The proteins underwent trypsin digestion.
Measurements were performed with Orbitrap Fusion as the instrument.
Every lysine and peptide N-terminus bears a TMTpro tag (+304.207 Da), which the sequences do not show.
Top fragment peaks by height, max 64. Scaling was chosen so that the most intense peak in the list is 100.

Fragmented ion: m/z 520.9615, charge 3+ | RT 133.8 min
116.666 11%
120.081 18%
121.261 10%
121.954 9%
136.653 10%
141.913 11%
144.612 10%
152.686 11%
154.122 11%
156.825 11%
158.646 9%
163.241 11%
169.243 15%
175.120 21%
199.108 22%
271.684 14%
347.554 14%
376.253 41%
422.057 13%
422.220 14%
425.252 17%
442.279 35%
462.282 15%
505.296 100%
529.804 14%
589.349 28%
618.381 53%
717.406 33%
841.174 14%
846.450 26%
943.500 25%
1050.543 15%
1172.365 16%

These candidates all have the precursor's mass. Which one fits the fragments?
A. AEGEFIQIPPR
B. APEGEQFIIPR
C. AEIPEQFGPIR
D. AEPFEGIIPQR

C = AEIPEQFGPIR.

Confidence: near certain, 99%
What each peak is: 120.081 = immonium F, 175.120 = y1, 376.253 = b1, 425.252 = y4-NH3, 442.279 = y4, 505.296 = b2, 589.349 = y5, 618.381 = b3, 717.406 = y6, 846.450 = y7, 943.500 = y8